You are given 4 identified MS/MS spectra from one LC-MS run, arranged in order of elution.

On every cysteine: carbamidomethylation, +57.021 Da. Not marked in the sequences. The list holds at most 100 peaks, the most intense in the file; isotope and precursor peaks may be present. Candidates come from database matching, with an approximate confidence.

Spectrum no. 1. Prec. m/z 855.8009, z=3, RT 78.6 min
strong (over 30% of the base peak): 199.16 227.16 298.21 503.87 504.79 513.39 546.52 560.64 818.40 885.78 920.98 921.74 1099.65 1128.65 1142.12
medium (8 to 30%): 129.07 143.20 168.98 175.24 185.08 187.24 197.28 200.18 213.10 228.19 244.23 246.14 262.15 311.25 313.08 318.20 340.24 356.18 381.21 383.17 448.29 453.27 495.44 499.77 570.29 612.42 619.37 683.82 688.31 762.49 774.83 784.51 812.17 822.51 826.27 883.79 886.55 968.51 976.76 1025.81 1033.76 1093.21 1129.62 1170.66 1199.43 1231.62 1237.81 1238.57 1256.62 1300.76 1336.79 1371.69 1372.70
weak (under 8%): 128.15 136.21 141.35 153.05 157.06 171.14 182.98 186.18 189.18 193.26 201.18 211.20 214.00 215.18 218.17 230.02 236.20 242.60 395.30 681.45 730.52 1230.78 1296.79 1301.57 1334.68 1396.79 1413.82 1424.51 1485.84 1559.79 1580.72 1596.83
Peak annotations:
246.14 → y2
1128.65 → y10
1256.62 → y11
1559.79 → y14
885.78 → y16++
920.98 → y17++
818.40 → y24+++
227.16 → b2
298.21 → b3
612.42 → b7
129.07 → y1-H2O
356.18 → y3-H2O
199.16 → a2
968.51 → y8-H2O or y18-H2O++
1129.62 → y10 M+1
Leading candidate: LLAAGEGIAPLSSEQAAVRLEDQVK
Posterior probability: 90%
Molecular formula: C111H189N31O38
Calculated monoisotopic mass: 2564.3810 Da
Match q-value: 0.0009
Observed mass: 2564.381 Da

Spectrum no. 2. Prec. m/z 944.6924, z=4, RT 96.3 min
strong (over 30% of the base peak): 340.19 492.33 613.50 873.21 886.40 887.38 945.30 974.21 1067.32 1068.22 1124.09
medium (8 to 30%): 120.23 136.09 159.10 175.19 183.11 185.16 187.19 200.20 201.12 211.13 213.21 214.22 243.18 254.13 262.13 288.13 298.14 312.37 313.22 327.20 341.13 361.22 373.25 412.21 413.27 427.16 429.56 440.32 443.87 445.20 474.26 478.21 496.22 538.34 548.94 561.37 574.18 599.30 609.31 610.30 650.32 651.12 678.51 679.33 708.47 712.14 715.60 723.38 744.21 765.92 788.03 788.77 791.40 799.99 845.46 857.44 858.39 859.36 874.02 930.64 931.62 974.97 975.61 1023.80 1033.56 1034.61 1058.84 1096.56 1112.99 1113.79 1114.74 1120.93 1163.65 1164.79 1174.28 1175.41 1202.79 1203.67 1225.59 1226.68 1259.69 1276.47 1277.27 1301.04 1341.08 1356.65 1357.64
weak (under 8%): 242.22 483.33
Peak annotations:
175.19 → y1
262.13 → y2
361.22 → y3
474.26 → y4
561.37 → y5
708.47 → y6
845.46 → y7
1033.56 → y9
1356.65 → y12
788.03 → y14++
873.21 → y16++
930.64 → y17++
974.21 → y18++
1067.32 → y20++
1174.28 → y22++
1202.79 → y23++
538.34 → b5
609.31 → b6
723.38 → b8
886.40 → b9
443.87 → b9++
492.33 → b10++
1096.56 → b11
548.94 → b11++
1225.59 → b12
613.50 → b12++
715.60 → b14++
765.92 → b15++
254.13 → b3-H2O
483.33 → b10-H2O++
858.39 → a9
1023.80 → y19++ or b30+++
120.23 → immonium F
136.09 → immonium Y
887.38 → b9 M+1
1034.61 → y9 M+1
1226.68 → b12 M+1
1357.64 → y12 M+1
Leading candidate: DGVHEAGGYPLEFGTISVSDGISMGHEGMHFSLVSR
Posterior probability: 99%
Molecular formula: C164H247N45O54S2
Calculated monoisotopic mass: 3774.7406 Da
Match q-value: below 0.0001
Observed mass: 3774.740 Da

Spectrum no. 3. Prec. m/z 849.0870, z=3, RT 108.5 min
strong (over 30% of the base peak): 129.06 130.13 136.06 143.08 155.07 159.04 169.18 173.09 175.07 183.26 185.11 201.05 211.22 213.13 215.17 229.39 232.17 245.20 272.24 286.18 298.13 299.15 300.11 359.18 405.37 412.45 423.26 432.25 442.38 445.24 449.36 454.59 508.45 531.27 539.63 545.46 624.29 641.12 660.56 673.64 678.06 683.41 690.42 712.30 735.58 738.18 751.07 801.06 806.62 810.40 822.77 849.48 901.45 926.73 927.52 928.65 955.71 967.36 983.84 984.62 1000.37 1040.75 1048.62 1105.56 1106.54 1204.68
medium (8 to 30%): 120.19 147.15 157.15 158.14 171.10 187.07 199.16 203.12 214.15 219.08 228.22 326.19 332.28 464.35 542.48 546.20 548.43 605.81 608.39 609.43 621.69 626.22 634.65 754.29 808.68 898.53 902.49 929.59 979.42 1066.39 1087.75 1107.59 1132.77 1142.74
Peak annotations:
175.07 → y1
405.37 → y3
683.41 → y5
754.29 → y6
901.45 → y7
1048.62 → y8
1105.56 → y9
1204.68 → y10
928.65 → y17++
690.42 → b7
157.15 → y1-H2O
158.14 → y1-NH3
605.81 → b13-H2O++
203.12 → a2 or y3++
120.19 → immonium F
136.06 → immonium Y
902.49 → y7 M+1
1106.54 → y9 M+1
Leading candidate: TEAM(ox)AGLPPLSSGLVGFFAYDMVR
Posterior probability: 90%
Molecular formula: C115H177N27O34S2
Calculated monoisotopic mass: 2544.2393 Da
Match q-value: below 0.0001
Observed mass: 2544.239 Da

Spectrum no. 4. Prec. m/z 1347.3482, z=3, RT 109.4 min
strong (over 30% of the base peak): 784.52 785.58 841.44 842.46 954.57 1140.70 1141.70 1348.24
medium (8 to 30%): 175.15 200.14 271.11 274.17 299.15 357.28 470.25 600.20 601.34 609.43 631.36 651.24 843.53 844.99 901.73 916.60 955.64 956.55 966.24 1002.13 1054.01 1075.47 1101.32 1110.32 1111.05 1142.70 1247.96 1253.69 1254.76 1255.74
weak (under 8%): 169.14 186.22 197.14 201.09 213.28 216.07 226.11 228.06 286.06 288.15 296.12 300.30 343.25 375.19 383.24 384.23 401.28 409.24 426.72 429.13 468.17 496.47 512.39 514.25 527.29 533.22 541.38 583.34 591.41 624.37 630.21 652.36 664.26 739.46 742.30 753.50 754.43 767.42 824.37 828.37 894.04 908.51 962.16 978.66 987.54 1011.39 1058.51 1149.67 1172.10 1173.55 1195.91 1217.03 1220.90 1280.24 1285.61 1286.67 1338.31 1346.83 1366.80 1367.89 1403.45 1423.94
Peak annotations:
175.15 → y1
288.15 → y2
784.52 → y7
841.44 → y8
954.57 → y9
1140.70 → y10
1253.69 → y11
1366.80 → y12
1423.94 → y13
216.07 → b3
401.28 → b5
514.25 → b6
651.24 → b7
1285.61 → b13
901.73 → b18++
1110.32 → b22++
271.11 → y2-NH3
357.28 → y3-H2O
583.34 → y5-NH3
767.42 → y7-NH3
383.24 → b5-H2O
966.24 → b19-H2O++
652.36 → b7 M+1
955.64 → y9 M+1
1141.70 → y10 M+1
1254.76 → y11 M+1
Leading candidate: SGANAIHPGYGFLSENADFAQAVIDAGLIWIGPSPQSIR
Posterior probability: 99%
Molecular formula: C183H275N49O55
Calculated monoisotopic mass: 4039.0228 Da
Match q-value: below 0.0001
Observed mass: 4039.023 Da

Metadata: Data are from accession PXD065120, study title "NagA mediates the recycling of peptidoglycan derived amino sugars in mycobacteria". The sample comes from Mycolicibacterium smegmatis. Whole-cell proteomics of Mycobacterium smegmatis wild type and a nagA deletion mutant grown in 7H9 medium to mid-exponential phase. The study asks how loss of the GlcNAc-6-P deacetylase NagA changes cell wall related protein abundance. Recorded for this sample: material: whole cells; medium: Middlebrook 7H9; time: mid-exponential phase (OD600 0.8); genotype: wild type. Enzyme used for proteolysis: trypsin. The mass spectrometer used for acquisition was Orbitrap Fusion. MS2 resolution: low (0.5 m/z tolerance).